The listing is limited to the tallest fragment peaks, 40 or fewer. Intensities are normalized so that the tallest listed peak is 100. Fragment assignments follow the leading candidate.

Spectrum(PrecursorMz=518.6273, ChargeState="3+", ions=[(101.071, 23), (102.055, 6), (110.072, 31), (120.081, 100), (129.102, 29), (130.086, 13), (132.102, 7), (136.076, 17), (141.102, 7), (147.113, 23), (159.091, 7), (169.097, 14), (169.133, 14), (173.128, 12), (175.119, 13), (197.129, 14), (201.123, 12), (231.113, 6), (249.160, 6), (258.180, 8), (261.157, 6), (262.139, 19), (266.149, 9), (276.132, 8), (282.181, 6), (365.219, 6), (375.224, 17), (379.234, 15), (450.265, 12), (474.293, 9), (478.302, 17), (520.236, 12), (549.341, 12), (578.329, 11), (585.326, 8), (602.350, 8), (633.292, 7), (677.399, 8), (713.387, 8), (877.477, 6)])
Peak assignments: immonium F at 120.081; y1-H2O at 129.102; immonium Q at 101.071; y1 at 147.113; y2 at 262.139; y3 at 375.224; b5 at 478.302; internal-PPAL at 379.234; internal-PA at 169.097; a2 at 169.133; b2 at 197.129; y1-NH3 at 130.086; b6 at 549.341; internal-PPALAQ at 578.329; y4 at 474.293; internal-PPA at 266.149; b7 at 677.399; y5-NH3 at 585.326; internal-QF at 276.132; y5 at 602.350; y6-NH3 at 713.387; internal-PA-CO at 141.102; internal-PAL at 282.181; y7 at 877.477; b4 at 365.219
Peptide matches:
* VPPALAQFQQVLDK: 0.99
Modifications: none
Molecular formula: C72H116N18O20
Monoisotopic mass: 1552.8613 Da
Precursor mass error: -0.8 ppm
Share of listed intensity explained: 71%
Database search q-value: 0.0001
Source protein: 60S ribosomal protein L8 (NCU04779, Q7S630)
Location: 23-36
Organism: Neurospora crassa

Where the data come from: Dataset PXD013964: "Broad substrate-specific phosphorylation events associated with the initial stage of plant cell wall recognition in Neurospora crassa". The sample under study is from Neurospora crassa. Experimental condition: strain: FGSC 2489; genotype: wild type; medium: Vogel's salts, pre-grown on 2% sucrose; treatment: glucomannodextrins; dose: 2 mM; time: 2 minute. The proteins underwent trypsin digestion. The peptides were measured on Q Exactive.